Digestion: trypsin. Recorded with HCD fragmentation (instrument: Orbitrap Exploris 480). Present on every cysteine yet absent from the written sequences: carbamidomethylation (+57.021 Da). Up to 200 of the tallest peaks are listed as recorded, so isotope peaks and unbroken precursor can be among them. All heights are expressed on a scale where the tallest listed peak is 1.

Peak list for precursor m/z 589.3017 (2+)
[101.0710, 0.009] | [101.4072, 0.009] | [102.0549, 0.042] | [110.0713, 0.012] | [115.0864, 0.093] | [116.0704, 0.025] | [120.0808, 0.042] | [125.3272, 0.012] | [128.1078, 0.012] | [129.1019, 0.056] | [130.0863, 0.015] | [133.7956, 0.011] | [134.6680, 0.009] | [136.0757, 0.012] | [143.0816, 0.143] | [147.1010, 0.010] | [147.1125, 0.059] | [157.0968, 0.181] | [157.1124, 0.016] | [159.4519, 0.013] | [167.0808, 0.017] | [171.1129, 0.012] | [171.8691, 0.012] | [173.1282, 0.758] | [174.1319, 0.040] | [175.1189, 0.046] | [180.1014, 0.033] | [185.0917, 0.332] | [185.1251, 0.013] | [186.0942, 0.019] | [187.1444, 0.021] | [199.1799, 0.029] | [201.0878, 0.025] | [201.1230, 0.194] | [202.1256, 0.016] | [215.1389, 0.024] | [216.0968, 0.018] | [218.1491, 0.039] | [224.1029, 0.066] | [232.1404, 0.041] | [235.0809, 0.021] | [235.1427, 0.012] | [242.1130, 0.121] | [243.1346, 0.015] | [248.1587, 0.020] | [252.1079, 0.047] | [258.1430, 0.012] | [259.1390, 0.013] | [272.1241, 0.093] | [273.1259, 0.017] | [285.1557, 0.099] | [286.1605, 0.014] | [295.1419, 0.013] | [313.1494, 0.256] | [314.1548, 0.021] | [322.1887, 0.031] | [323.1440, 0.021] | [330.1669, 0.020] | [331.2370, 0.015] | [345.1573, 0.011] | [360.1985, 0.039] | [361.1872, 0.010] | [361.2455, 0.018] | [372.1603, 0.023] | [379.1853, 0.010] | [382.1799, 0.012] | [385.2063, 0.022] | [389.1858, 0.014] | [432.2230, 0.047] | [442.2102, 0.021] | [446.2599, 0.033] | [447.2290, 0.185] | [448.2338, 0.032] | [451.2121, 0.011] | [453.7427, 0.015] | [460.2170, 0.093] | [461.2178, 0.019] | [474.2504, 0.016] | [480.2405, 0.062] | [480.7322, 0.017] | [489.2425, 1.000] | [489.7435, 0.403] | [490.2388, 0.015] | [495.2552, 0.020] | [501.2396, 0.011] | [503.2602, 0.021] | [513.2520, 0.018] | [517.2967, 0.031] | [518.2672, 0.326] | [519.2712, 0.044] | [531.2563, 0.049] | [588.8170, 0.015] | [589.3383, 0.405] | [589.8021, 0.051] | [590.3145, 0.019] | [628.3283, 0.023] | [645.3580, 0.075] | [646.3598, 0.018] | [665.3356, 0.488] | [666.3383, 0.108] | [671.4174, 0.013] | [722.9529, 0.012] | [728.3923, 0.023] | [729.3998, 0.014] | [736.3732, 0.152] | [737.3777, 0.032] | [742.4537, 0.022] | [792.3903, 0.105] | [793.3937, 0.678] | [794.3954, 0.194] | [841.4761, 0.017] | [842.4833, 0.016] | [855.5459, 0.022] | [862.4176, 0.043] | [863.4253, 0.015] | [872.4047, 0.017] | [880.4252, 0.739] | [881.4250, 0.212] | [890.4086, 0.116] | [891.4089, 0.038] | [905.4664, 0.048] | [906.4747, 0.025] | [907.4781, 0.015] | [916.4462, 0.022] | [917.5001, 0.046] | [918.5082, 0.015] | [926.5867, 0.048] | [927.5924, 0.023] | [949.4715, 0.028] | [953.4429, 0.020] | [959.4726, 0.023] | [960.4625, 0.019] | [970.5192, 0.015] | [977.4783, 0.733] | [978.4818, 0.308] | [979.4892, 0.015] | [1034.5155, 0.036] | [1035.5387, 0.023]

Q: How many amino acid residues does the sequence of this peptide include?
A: It has 12 residues.

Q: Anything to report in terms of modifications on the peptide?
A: No, there is none to report.

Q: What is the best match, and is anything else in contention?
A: SLPSGAFASQGR [almost certain]

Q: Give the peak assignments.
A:
175.1189  y1
232.1404  y2
360.1985  y3
447.2290  y4
518.2672  y5
665.3356  y6
736.3732  y7
793.3937  y8
880.4252  y9
977.4783  y10
489.2425  y10²⁺
201.1230  b2
385.2063  b4
501.2396  y5-NH3
862.4176  y9-H2O
959.4726  y10-H2O
480.2405  y10-H2O²⁺
480.7322  y10-NH3²⁺
495.2552  b6-H2O
173.1282  a2
157.0968  int PS-CO
167.0808  int PS-H2O
185.0917  int PS
216.0968  int SQ
224.1029  int PSG-H2O
242.1130  int PSG
313.1494  int PSGA
460.2170  int PSGAF
531.2563  int PSGAFA
101.0710  imm(Q)
120.0808  imm(F)
174.1319  a2 iso1
186.0942  int PS iso1
202.1256  b2 iso1
314.1548  int PSGA iso1
448.2338  y4 iso1
461.2178  int PSGAF iso1
489.7435  y10²⁺ iso1
519.2712  y5 iso1
666.3383  y6 iso1
737.3777  y7 iso1
794.3954  y8 iso1
863.4253  y9-H2O iso1
881.4250  y9 iso1
978.4818  y10 iso1
979.4892  y10 iso2
Probably mixed in: AAELM(+15.99)QADLAK/2 at m/z 588.80, with b2 143.0816, y1 147.1125, y2 218.1491, b3 272.1241, y4 446.2599, y5 517.2967, y6 645.3580, y7 792.3903, y9 1034.5155